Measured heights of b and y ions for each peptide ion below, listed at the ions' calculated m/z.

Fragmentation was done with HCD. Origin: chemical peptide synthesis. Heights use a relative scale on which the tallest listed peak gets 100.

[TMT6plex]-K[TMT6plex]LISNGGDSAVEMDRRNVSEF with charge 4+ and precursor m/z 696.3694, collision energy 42
BEGIN PEAKS
166.086, 32 y1
294.218, 65 b1 2+
350.760, 76 b2 2+
407.302, 49 b3 2+
450.818, 26 b4 2+
454.241, 65 y7 2+
507.839, 19 b5 2+
536.350, 11 b6 2+
564.861, 19 b7 2+
577.275, 12 y9 2+
587.428, 24 b1
622.374, 100 b8 2+
665.890, 65 b9 2+
700.512, 9 b2
701.409, 41 b10 2+
770.365, 29 y13 2+
813.596, 5 b3
815.464, 9 b12 2+
856.389, 5 y15 2+
907.474, 13 y7
938.498, 6 b14 2+
985.437, 12 y18 2+
1041.979, 5 y19 2+
END PEAKS

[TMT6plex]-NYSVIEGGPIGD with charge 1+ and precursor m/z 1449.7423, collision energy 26
BEGIN PEAKS
344.213, 5 b1
401.203, 3 y4
507.276, 8 b2
594.308, 13 b3
644.289, 3 y7
693.377, 49 b4
757.373, 5 y8
806.461, 68 b5
856.441, 2 y9
935.504, 100 b6
992.525, 37 b7
1049.547, 67 b8
1106.536, 2 y11
1146.599, 4 b9
1259.683, 50 b10
1316.705, 28 b11
END PEAKS

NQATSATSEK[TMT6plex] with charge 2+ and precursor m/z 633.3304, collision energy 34
BEGIN PEAKS
243.109, 100 b2
314.146, 61 b3
376.276, 33 y1
415.194, 15 b4
505.318, 24 y2
573.263, 7 b6
592.350, 49 y3
693.398, 93 y4
764.435, 40 y5
851.467, 75 y6
952.515, 74 y7
1023.552, 53 y8
END PEAKS

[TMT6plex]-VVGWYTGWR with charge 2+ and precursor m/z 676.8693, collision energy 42
BEGIN PEAKS
175.119, 91 y1
329.239, 100 b1
361.198, 10 y2
418.220, 15 y3
428.307, 37 b2
485.328, 53 b3
519.267, 12 y4
671.408, 52 b4
682.331, 10 y5
834.471, 19 b5
868.410, 7 y6
925.432, 24 y7
935.519, 8 b6
992.540, 12 b7
1024.500, 30 y8
END PEAKS

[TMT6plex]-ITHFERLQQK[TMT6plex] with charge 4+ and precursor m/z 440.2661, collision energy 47
BEGIN PEAKS
291.184, 15 b3 2+
338.529, 3 b6 3+
343.254, 100 b1
364.718, 3 b4 2+
376.276, 37 y1
429.240, 4 b5 2+
444.302, 67 b2
451.293, 6 y5 2+
504.334, 15 y2
507.290, 5 b6 2+
515.814, 8 y6 2+
581.361, 17 b3
589.348, 16 y7 2+
632.393, 5 y3
708.401, 1 y9 2+
728.429, 3 b4
745.477, 5 y4
857.472, 2 b5
END PEAKS

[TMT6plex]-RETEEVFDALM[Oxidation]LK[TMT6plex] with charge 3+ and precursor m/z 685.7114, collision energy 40
BEGIN PEAKS
193.639, 1 b1 2+
258.161, 2 b2 2+
308.684, 1 b3 2+
318.701, 1 y3 2+
373.206, 11 b4 2+
376.276, 45 y1
386.271, 4 b1
437.727, 47 b5 2+
487.261, 17 b6 2+
489.360, 41 y2
515.314, 2 b2
560.795, 9 b7 2+
618.309, 100 b8 2+
636.395, 10 y3
653.827, 20 b9 2+
710.370, 3 b10 2+
745.404, 6 b4
749.479, 3 y4
820.516, 2 y5
874.447, 25 b5
935.543, 1 y6
973.515, 9 b6
1120.584, 2 b7
1235.611, 26 b8
1306.648, 6 b9
1419.732, 1 b10
END PEAKS